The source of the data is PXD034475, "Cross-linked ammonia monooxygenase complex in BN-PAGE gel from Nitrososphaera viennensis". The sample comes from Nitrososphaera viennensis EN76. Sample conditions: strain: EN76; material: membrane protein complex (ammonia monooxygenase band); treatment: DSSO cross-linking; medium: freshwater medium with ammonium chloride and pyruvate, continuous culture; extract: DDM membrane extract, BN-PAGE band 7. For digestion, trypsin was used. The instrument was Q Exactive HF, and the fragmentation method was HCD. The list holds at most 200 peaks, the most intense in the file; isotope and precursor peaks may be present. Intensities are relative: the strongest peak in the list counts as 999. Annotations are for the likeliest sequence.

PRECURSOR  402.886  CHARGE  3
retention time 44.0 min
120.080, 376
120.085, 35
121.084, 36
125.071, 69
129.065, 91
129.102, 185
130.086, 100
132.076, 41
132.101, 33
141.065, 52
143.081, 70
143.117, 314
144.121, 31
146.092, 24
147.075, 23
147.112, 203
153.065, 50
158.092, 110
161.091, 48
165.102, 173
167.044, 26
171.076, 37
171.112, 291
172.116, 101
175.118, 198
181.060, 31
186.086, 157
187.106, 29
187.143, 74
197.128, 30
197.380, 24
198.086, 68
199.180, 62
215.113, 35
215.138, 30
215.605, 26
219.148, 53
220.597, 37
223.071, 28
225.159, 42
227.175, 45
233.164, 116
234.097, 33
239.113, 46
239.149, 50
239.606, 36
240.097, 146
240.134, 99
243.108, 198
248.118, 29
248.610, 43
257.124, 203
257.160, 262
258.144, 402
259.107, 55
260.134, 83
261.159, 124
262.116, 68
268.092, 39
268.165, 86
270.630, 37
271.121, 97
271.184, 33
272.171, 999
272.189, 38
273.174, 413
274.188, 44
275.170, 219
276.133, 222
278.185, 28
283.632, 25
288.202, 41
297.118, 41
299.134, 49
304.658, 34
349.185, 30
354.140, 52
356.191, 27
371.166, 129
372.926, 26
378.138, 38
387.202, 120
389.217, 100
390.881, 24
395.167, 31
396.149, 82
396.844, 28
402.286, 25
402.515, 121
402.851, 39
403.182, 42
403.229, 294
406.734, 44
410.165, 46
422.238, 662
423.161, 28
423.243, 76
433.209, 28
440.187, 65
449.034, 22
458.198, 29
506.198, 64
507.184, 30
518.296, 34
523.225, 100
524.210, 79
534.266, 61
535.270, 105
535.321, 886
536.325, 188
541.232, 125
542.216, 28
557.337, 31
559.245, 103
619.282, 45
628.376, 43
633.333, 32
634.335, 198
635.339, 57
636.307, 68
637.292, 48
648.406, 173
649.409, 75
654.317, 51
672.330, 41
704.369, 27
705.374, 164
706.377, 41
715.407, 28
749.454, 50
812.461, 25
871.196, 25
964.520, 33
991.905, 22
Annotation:
* 147.112 = y1 +K
* 275.170 = y2 +Q
* 422.238 = y3 +F
* 535.321 = y4 +L
* 268.165 = y4^2
* 648.406 = y5 +I
* 749.454 = y6 +T
* 243.108 = b3 +GGQ
* 371.166 = b4 +Q
* 458.198 = b5 +S
* 559.245 = b6 +T
* 672.330 = b7 +I
* 129.102 = y1-H2O
* 130.086 = y1-NH3
* 257.160 = y2-H2O
* 258.144 = y2-NH3
* 518.296 = y4-NH3
* 354.140 = b4-NH3
* 440.187 = b5-H2O
* 541.232 = b6-H2O
* 542.216 = b6-NH3
* 654.317 = b7-H2O
* 215.113 = a3
* 389.217 = internal LFQ
* 120.080 = immonium F
* 121.084 = immonium F M+1
* 423.243 = y3 M+1
* 536.325 = y4 M+1
* 649.409 = y5 M+1
Hits: {"GGQQSTILFQK": 0.99}
Modifications: none
Protein match: Uncharacterized protein (NVIE_016740, A0A060HS03)
Peptide ends: one end was not made by the enzyme
Residues the ladder does not order: G1-Q3